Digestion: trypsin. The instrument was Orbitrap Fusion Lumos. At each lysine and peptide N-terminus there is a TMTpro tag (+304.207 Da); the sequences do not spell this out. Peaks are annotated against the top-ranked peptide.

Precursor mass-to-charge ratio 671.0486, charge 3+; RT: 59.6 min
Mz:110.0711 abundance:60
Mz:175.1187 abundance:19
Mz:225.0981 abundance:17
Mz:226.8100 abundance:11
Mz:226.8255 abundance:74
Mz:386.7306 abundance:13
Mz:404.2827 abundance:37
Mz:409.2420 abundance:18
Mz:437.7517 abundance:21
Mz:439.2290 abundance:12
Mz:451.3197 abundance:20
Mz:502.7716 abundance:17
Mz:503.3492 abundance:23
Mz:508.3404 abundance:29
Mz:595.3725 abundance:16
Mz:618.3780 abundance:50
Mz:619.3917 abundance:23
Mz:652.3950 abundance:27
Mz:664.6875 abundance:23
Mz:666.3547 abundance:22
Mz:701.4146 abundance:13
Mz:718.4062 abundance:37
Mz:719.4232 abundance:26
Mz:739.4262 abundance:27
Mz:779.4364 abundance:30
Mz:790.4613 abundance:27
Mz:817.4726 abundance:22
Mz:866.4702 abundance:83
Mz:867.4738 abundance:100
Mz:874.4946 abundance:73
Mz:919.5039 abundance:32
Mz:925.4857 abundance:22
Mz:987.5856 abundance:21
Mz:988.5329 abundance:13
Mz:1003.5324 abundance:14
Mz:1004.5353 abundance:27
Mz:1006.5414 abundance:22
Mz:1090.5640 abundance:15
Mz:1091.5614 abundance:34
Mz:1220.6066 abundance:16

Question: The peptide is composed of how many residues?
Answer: Its length is 15 residues.

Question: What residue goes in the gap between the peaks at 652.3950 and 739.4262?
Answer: A residue mass of 87.0320, that of serine (S), matches the observed gap of 87.0312.

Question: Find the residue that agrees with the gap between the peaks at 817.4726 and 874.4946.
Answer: Observed 57.0220, residue mass 57.0215, matched to glycine (G).

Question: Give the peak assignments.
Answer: 451.3197 [y1] | 508.3404 [y2] | 595.3725 [y3] | 652.3950 [y4] | 718.4062 [b4] | 739.4262 [y5] | 817.4726 [b5] | 874.4946 [b6] | 925.4857 [y7] | 987.5856 [b7] | 1006.5414 [y8-H2O]

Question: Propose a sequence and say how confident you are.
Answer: QGEVVGIVGESGSGK
Est. probability: 0.99
Likely co-fragmented peptide: VVDTAESHSLNLTYR (3+), giving 175.1187 [y1] | 439.2290 [y3] | 503.3492 [b2] | 618.3780 [b3] | 666.3547 [y5] | 719.4232 [b4] | 779.4364 [y6] | 790.4613 [b5] | 866.4702 [y7] | 919.5039 [b6] | 1003.5324 [y8] | 1090.5640 [y9]